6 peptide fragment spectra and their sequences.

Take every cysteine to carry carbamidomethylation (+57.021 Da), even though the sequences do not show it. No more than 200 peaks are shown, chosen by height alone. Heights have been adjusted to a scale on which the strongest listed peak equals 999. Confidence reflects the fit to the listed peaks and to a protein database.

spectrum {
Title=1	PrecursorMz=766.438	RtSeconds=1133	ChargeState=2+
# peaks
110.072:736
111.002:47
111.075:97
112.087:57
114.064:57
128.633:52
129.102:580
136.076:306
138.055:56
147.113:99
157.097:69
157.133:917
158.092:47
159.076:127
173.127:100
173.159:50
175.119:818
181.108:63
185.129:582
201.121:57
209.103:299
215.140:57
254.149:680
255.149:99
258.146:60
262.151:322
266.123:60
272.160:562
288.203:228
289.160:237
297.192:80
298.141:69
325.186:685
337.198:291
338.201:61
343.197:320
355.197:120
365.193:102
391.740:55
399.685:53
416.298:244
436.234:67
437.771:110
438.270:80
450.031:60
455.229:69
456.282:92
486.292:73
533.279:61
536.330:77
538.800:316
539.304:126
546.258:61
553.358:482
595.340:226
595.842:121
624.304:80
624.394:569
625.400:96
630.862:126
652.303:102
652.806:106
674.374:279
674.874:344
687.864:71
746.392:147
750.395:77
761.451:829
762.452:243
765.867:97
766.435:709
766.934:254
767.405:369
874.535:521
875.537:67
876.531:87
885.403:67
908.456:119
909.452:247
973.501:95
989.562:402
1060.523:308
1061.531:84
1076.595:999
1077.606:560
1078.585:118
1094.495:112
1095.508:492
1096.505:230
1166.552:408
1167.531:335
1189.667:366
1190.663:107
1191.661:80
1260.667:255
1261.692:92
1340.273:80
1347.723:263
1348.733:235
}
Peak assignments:
175.12	y1 +R
288.20	y2 +L
416.30	y3 +K
553.36	y4 +H
624.39	y5 +A
761.45	y6 +H
874.54	y7 +L
437.77	y7++
989.56	y8 +D
1076.60	y9 +S
538.80	y9++
1189.67	y10 +L
595.34	y10++
630.86	y11++ +A
674.37	y12++ +S
185.13	b2 +AL
272.16	b3 +S
343.20	b4 +A
456.28	b5 +L
158.09	y1-NH3
536.33	y4-NH3
254.15	b3-H2O
325.19	b4-H2O
157.13	a2
766.44	prec++
159.08	int. SA
173.13	int. LS-CO
181.11	int. HA-CO
201.12	int. LS
209.10	int. HA
337.20	int. AHK
110.07	immonium H
112.09	immonium R-NH3
111.08	immonium H isotope
338.20	int. AHK isotope
438.27	y7++ isotope
539.30	y9++ isotope
595.84	y10++ isotope
625.40	y5 isotope
674.87	y12++ isotope
762.45	y6 isotope
766.93	prec++ isotope
875.54	y7 isotope
1077.61	y9 isotope
1190.66	y10 isotope
1191.66	y10 2nd isotope
Suggested sequence: ALSALSDLHAHKLR (99%)
From protein: Hemoglobin subunit alpha (HBA1, P69905) | Position in protein: 80-93

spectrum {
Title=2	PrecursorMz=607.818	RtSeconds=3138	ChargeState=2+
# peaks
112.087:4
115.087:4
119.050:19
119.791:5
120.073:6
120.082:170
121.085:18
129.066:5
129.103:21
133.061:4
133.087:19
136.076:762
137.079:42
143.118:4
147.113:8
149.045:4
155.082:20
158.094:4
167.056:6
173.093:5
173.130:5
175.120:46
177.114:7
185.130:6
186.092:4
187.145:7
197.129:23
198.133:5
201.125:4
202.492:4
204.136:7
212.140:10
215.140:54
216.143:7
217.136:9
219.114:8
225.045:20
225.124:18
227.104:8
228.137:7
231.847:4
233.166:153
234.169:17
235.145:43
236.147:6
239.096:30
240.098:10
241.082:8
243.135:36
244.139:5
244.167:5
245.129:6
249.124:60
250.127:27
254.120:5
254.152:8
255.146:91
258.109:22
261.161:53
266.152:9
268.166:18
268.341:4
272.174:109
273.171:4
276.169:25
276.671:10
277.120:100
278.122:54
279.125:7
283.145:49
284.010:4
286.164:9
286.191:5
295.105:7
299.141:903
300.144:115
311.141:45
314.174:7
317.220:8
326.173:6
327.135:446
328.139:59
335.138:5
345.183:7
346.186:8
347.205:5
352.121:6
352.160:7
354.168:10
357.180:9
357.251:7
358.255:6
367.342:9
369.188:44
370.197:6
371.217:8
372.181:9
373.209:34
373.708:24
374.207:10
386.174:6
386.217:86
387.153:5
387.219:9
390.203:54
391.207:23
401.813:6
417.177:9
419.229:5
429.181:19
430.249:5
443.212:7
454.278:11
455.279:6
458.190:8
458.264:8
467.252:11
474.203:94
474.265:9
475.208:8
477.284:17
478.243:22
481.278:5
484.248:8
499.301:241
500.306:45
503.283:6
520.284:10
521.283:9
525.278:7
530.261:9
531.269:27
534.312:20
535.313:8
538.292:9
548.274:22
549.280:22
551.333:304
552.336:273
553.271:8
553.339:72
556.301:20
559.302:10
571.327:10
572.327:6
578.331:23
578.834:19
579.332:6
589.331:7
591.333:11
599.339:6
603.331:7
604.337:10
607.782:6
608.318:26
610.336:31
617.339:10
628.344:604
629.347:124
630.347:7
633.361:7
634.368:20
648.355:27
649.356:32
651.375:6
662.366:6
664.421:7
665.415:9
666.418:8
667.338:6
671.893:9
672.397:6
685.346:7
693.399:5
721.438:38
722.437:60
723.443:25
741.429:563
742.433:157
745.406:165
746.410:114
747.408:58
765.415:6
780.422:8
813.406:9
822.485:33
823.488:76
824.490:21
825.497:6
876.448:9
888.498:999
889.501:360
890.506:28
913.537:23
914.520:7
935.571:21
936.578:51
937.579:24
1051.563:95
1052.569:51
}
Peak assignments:
175.12	y1 +R
272.17	y2 +P
386.22	y3 +N
499.30	y4 +L
628.34	y5 +E
741.43	y6 +L
371.22	y6++
888.50	y7 +F
158.09	y1-NH3
255.15	y2-NH3
369.19	y3-NH3
610.34	y5-H2O
215.14	int. LE-CO
225.12	int. LE-H2O
228.14	int. LN
233.17	int. FL-CO
243.14	int. LE
261.16	int. FL
357.18	int. ELN
390.20	int. FLE
112.09	immonium R-NH3
120.08	immonium F
121.09	immonium F isotope
216.14	int. LE-CO isotope
234.17	int. FL-CO isotope
244.14	int. LE isotope
387.22	y3 isotope
391.21	int. FLE isotope
500.31	y4 isotope
629.35	y5 isotope
630.35	y5 2nd isotope
742.43	y6 isotope
889.50	y7 isotope
890.51	y7 2nd isotope
Suggested sequence: [Acetyl]-FHFLELNPR (90%)
From protein: Acetyl-CoA carboxylase 2 (ACACB, O00763) | Position in protein: 576-584

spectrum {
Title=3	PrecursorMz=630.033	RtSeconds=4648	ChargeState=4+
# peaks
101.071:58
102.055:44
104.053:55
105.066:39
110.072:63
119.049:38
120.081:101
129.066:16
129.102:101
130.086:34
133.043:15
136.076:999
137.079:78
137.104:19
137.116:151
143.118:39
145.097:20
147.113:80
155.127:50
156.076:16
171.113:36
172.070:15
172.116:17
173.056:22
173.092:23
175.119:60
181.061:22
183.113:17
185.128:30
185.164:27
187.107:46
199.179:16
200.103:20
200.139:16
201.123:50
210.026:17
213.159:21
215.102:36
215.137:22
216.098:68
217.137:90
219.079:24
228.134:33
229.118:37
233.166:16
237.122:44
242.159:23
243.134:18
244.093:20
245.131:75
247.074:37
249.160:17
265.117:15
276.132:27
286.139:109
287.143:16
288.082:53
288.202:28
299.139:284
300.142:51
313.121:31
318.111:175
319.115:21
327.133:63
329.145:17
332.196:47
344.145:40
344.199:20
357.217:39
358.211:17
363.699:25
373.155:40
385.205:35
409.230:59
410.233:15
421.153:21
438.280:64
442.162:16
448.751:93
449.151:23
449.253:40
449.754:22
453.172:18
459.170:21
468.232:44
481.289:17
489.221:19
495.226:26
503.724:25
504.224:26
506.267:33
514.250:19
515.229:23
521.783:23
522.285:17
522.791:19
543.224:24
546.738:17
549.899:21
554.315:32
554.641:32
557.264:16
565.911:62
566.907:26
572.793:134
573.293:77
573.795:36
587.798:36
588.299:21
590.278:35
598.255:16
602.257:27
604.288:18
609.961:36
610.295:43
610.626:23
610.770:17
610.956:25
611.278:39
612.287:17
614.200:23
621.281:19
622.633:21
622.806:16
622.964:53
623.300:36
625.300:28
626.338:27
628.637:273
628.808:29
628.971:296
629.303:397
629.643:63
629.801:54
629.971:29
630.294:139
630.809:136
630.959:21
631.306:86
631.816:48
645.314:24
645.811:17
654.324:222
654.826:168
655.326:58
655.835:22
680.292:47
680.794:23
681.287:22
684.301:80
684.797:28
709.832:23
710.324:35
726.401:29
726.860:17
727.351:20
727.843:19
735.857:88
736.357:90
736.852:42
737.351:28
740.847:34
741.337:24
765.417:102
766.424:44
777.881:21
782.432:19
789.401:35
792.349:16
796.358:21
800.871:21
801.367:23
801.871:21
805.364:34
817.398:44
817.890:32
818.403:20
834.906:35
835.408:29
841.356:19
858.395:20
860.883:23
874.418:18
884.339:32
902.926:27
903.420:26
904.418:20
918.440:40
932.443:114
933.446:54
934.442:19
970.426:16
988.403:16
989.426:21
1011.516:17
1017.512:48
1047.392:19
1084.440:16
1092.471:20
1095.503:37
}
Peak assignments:
175.12	y1 +R
409.23	y3 +PH
765.42	y6 +PMK
572.79	y10++
654.32	y11++ +Y
735.86	y12++ +Y
874.42	y14++ +NY
902.93	y15++ +G
327.13	b2 +YY
442.16	b3 +D
884.34	b8
727.35	y12-NH3++
299.14	a2
288.08	int. DGD
329.15	int. GDVG
101.07	immonium Q
104.05	immonium M
110.07	immonium H
136.08	immonium Y
137.08	immonium Y isotope
300.14	a2 isotope
410.23	y3 isotope
573.29	y10++ isotope
573.80	y10++ 2nd isotope
654.83	y11++ isotope
655.33	y11++ 2nd isotope
736.36	y12++ isotope
736.85	y12++ 2nd isotope
737.35	y12++ 3rd isotope
766.42	y6 isotope
903.42	y15++ isotope
Suggested sequence: YYDGDVGNYYYGQGHPMKPHR (99%)
From protein: Histone deacetylase 1 (HDAC1, Q13547) | Position in protein: 14-34

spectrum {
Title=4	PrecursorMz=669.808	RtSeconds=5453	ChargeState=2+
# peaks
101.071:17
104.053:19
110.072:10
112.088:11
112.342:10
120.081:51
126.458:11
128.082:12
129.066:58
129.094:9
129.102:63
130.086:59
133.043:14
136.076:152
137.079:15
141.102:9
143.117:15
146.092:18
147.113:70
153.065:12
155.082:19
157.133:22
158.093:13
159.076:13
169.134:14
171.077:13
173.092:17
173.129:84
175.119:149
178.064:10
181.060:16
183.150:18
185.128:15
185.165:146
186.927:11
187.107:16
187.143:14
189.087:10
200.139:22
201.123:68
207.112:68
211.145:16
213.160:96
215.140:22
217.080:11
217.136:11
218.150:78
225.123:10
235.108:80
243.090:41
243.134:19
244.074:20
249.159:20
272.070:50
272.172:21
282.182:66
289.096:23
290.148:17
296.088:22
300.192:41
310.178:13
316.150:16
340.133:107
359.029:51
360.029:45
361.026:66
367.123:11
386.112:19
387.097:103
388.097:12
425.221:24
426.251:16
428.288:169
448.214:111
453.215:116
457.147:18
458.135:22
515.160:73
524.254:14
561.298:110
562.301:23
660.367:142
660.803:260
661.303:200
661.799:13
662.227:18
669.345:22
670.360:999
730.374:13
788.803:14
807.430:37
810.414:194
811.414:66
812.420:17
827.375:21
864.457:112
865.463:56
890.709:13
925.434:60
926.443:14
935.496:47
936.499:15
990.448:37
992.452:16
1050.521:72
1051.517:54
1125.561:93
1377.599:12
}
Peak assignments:
175.12	y1 +R
290.15	y2 +D
448.21	y4 +SA
561.30	y5 +L
660.37	y6 +V
807.43	y7 +F
864.46	y8 +G
935.50	y9 +A
1050.52	y10 +D
289.10	b2 +QC
158.09	y1-NH3
272.07	b2-NH3
386.11	b3-H2O
387.10	b3-NH3
457.15	b4-H2O
458.14	b4-NH3
515.16	b5-NH3
662.23	b6-NH3
101.07	a1
660.80	prec-H2O++
282.18	int. VLS-H2O
300.19	int. VLS
112.09	immonium R-NH3
120.08	immonium F
133.04	immonium C(cam)
562.30	y5 isotope
661.30	prec-H2O++ isotope
661.80	prec-H2O++ 2nd isotope
865.46	y8 isotope
936.50	y9 isotope
1051.52	y10 isotope
Suggested sequence: QCDAGFVLSADR (99%)
From protein: IgGFc-binding protein (FCGBP, Q9Y6R7)

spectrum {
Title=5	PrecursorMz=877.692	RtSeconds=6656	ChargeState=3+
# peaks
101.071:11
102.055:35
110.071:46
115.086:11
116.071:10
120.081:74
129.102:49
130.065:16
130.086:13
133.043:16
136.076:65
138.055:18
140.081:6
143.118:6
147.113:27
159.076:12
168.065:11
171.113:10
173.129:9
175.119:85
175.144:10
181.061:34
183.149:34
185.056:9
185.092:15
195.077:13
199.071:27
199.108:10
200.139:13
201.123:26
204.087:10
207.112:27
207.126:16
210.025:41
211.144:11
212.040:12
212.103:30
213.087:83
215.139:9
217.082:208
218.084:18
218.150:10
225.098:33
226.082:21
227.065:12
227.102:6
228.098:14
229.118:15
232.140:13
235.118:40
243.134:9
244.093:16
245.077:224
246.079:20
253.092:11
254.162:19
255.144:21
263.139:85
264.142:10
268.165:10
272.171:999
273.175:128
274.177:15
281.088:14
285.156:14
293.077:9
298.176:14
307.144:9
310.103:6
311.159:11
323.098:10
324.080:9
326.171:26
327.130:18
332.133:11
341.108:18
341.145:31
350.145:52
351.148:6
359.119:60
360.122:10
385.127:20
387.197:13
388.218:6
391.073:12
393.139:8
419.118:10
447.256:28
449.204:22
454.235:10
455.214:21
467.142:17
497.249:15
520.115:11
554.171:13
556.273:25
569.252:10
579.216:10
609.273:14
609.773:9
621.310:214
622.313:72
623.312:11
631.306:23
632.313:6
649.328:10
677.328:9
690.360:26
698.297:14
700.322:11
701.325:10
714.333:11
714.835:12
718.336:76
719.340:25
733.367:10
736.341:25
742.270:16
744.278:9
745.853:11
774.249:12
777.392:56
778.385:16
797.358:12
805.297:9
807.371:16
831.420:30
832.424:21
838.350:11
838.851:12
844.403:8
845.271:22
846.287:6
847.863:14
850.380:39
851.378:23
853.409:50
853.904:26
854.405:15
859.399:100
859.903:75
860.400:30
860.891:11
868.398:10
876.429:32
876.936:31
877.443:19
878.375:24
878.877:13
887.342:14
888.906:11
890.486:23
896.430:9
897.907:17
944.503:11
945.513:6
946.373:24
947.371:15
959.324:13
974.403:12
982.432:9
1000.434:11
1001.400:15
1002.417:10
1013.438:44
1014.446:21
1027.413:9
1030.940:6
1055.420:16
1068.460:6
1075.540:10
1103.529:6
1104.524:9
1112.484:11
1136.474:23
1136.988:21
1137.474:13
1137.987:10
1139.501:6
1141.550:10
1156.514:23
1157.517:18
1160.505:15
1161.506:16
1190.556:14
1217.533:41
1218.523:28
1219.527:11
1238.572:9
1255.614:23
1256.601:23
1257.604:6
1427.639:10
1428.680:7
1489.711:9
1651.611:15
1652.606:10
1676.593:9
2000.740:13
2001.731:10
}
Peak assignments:
175.12	y1 +R
272.17	y2 +P
387.20	y3 +D
621.31	y5 +PH
311.16	y5++
736.34	y6 +D
850.38	y7 +N
1013.44	y8 +Y
1160.51	y9 +F
1217.53	y10 +G
609.27	y10++
714.33	y12++ +PI
244.09	b2 +EN
341.15	b3 +P
569.25	b5 +DI
698.30	b6 +E
254.16	y2-H2O
255.14	y2-NH3
226.08	b2-H2O
227.07	b2-NH3
102.06	a1
143.12	int. IG-CO
171.11	int. IG
183.15	int. PI-CO
185.09	int. PD-CO
201.12	int. DI-CO
207.13	int. PH-CO
211.14	int. PI
212.10	int. NP
213.09	int. PD
215.14	int. IE-CO
225.10	int. HD-CO
229.12	int. DI
235.12	int. PH
243.13	int. IE
253.09	int. HD
268.17	int. PIG
326.17	int. PDI
327.13	int. NPD
350.15	int. DPH
393.14	int. YND
455.21	int. PDIE
110.07	immonium H
120.08	immonium F
133.04	immonium C(cam)
136.08	immonium Y
273.18	y2 isotope
274.18	y2 2nd isotope
351.15	int. DPH isotope
609.77	y10++ isotope
622.31	y5 isotope
623.31	y5 2nd isotope
714.84	y12++ isotope
851.38	y7 isotope
1014.45	y8 isotope
1161.51	y9 isotope
Suggested sequence: ENPDIECADCPIGFYNDPHDPR (90%)
From protein: Laminin subunit gamma-2 (LAMC2, Q13753) | Position in protein: 436-457

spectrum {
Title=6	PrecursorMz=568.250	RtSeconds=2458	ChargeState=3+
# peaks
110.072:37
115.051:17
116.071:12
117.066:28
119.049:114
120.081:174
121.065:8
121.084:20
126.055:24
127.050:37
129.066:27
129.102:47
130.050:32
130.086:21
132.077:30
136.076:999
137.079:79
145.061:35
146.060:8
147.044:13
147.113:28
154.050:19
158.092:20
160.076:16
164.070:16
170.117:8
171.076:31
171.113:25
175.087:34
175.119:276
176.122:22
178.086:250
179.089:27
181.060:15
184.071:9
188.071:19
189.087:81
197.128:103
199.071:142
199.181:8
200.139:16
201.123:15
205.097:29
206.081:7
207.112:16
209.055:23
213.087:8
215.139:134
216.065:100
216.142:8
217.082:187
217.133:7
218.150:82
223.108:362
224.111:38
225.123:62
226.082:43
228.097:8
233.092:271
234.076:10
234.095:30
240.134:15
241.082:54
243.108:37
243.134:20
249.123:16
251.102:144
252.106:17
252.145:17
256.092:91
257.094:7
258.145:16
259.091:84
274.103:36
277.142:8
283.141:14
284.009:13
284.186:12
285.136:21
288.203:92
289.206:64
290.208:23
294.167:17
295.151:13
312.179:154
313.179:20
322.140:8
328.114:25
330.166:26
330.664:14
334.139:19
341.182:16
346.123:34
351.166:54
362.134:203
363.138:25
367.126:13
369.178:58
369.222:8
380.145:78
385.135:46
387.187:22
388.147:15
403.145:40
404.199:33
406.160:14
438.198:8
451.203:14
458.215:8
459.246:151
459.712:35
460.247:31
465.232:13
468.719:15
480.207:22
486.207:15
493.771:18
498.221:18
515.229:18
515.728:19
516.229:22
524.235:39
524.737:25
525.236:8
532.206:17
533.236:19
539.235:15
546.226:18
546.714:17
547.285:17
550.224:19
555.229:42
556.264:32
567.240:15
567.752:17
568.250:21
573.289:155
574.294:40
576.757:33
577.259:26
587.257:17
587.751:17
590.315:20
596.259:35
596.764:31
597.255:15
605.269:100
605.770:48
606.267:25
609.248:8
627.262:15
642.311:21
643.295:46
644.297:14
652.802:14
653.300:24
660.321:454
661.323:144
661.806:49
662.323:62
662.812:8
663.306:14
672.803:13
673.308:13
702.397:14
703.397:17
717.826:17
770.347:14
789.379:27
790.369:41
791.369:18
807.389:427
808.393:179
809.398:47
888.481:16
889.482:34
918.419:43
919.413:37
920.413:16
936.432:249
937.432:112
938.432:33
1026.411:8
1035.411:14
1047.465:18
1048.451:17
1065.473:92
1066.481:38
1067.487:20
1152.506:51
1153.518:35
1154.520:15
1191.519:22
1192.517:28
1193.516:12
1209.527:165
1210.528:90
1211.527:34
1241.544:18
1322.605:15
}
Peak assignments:
175.12	y1 +R
312.18	y2 +H
459.25	y3 +F
573.29	y4 +N
660.32	y5 +S
807.39	y6 +F
404.20	y6++
936.43	y7 +E
468.72	y7++
1065.47	y8 +E
533.24	y8++
1152.51	y9 +S
576.76	y9++
1209.53	y10 +G
605.27	y10++
1322.61	y11 +I
661.81	y11++
251.10	b2 +YS
380.15	b3 +E
158.09	y1-NH3
294.17	y2-H2O
295.15	y2-NH3
556.26	y4-NH3
642.31	y5-H2O
643.30	y5-NH3
789.38	y6-H2O
790.37	y6-NH3
918.42	y7-H2O
459.71	y7-H2O++
1047.47	y8-H2O
1048.45	y8-NH3
524.24	y8-H2O++
1191.52	y10-H2O
596.26	y10-H2O++
652.80	y11-H2O++
653.30	y11-NH3++
233.09	b2-H2O
362.13	b3-H2O
223.11	a2
117.07	int. GS-CO
127.05	int. GS-H2O
145.06	int. GS
171.11	int. IG
189.09	int. SE-CO
199.07	int. SE-H2O
215.14	int. EI-CO
217.08	int. SE
225.12	int. EI-H2O
240.13	int. IGS-H2O
241.08	int. EE-H2O
243.13	int. EI
256.09	int. GSE-H2O
258.15	int. IGS
259.09	int. EE
274.10	int. GSE
285.14	int. FH
328.11	int. SEE-H2O
330.17	int. SEI
346.12	int. SEE
387.19	int. SEIG
388.15	int. EEF-H2O
403.15	int. GSEE
406.16	int. EEF
486.21	int. SNFH
110.07	immonium H
120.08	immonium F
136.08	immonium Y
121.08	immonium F isotope
137.08	immonium Y isotope
176.12	y1 isotope
216.14	int. EI-CO isotope
224.11	a2 isotope
234.10	b2-H2O isotope
252.11	b2 isotope
257.09	int. GSE-H2O isotope
363.14	b3-H2O isotope
460.25	y3 isotope
524.74	y8-H2O++ isotope
525.24	y8-H2O++ 2nd isotope
574.29	y4 isotope
577.26	y9++ isotope
596.76	y10-H2O++ isotope
605.77	y10++ isotope
606.27	y10++ 2nd isotope
644.30	y5-NH3 isotope
661.32	y5 isotope
662.32	y5 2nd isotope
791.37	y6-NH3 isotope
808.39	y6 isotope
809.40	y6 2nd isotope
937.43	y7 isotope
938.43	y7 2nd isotope
1066.48	y8 isotope
1067.49	y8 2nd isotope
1153.52	y9 isotope
1154.52	y9 2nd isotope
1192.52	y10-H2O isotope
1193.52	y10-H2O 2nd isotope
1210.53	y10 isotope
1211.53	y10 2nd isotope
Suggested sequence: YSEIGSEEFSNFHR as its M+1 isotope (90%)
From protein: UDP-glucose:glycoprotein glucosyltransferase 1 (UGGT1, Q9NYU2) | Position in protein: 199-212

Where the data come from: Sample organism: Homo sapiens. Fragmentation | HCD.